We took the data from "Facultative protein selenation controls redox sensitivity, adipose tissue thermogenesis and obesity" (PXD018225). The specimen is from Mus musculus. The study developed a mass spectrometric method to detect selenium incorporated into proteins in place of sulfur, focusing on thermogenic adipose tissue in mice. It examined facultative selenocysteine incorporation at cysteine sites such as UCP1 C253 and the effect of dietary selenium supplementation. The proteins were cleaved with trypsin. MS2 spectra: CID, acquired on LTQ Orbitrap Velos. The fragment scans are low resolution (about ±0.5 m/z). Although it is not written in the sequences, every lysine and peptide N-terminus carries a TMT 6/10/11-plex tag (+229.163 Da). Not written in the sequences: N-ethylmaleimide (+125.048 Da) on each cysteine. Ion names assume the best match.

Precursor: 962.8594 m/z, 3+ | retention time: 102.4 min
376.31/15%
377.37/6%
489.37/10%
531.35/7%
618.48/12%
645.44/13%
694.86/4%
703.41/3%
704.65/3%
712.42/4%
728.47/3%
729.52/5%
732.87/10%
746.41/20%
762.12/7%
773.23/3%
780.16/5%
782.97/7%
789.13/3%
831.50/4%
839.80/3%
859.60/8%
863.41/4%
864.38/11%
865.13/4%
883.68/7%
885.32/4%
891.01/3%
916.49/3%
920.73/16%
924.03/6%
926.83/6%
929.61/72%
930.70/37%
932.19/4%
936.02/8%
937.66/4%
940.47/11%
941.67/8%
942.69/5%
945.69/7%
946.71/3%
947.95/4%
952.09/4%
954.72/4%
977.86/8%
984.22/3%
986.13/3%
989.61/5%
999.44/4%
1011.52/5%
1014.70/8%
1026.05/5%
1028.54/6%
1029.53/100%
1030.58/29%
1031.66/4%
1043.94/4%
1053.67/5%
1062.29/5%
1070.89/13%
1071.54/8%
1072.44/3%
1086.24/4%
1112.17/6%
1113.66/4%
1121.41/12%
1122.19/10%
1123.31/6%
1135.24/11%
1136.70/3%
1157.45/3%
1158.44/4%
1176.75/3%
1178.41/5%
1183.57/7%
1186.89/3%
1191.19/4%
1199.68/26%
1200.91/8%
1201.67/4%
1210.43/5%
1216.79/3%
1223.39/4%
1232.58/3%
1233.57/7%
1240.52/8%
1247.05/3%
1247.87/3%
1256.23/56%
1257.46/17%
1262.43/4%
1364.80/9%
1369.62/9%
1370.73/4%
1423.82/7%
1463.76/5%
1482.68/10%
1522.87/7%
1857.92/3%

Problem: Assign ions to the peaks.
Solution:
mz,ion
1029.53,b8 or y16++
929.61,y14++
1256.23,b21++
1199.68,b20++
746.41,y4
920.73,y14-H2O++
376.31,y1
1070.89,b18++
645.44,b4
1121.41,y18++
618.48,y3
940.47,b7-H2O
1135.24,b19++
732.87,y10++
489.37,y2
1364.80,y9
859.60,y5
1014.70,b17++
883.68,b15++
1423.82,b12
531.35,b3
1522.87,b13
762.12,b13++
1463.76,y10
1011.52,b8-H2O
989.61,y6-NH3
712.42,b12++
789.13,y11++
728.47,y4-H2O
703.41,b12-H2O++

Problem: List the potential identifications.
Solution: TSINPSEAPPSIVNEDFLQELK [99%]

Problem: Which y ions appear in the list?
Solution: y1, y2, y3, y4, y5, y9, y10, y11, y14 and y18.

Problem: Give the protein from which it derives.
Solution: Alkyldihydroxyacetonephosphate synthase, peroxisomal (Agps, Q8C0I1), residues 135 to 156.